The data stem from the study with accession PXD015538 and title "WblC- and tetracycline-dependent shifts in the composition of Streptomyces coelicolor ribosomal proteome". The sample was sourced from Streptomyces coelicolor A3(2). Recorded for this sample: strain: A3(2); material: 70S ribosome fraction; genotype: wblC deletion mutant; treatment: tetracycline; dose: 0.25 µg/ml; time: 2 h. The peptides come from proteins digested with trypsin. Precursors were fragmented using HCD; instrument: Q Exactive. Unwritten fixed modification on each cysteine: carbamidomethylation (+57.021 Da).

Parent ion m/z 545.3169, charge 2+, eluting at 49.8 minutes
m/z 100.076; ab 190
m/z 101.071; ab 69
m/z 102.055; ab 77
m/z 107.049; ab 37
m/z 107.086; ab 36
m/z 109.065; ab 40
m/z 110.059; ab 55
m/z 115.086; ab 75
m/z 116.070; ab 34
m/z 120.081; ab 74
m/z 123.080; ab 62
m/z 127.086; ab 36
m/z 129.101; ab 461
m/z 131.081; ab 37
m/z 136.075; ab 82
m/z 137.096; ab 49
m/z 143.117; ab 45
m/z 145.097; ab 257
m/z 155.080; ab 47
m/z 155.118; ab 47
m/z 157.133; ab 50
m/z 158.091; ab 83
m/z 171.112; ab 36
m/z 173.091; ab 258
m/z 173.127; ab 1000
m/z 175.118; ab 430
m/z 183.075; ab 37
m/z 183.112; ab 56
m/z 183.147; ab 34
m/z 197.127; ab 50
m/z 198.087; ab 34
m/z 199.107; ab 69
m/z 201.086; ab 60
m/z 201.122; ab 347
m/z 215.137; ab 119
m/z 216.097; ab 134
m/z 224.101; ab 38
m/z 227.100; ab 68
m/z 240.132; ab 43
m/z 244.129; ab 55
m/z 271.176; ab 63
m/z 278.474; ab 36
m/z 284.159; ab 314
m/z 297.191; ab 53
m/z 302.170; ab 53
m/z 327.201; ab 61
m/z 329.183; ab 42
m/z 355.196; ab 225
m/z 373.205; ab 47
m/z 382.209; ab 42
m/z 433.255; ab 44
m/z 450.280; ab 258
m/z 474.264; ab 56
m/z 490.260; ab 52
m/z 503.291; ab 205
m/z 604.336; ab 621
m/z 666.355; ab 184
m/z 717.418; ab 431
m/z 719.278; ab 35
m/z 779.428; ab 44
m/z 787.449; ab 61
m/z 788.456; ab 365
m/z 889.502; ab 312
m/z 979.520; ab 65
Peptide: SLTAITSQLR
Reliability: 0.90
Other contenders: none in contention
Mods: none
Calculated mass: 1088.6190 Da
Precursor error: +0.3 ppm
Matched intensity: 65%
Bond coverage: 6 of 9
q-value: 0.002
From protein: Membrane protein (SCO2255, Q8CK00)
Stretches of unproven order: S1-L2, S7-L9
Identified fragments:
101.071  immonium Q
145.097  int. TA-CO
155.080  int. TA-H2O
158.091  y1-NH3
173.091  int. TA
173.127  a2
175.118  y1
183.112  b2-H2O
197.127  int. LT-H2O
198.087  int. SQ-H2O
201.122  b2
215.137  int. LT
216.097  int. SQ
271.176  y2-NH3
284.159  b3-H2O
302.170  b3
355.196  b4-H2O
373.205  b4
503.291  y4
604.336  y5
717.418  y6
788.456  y7
889.502  y8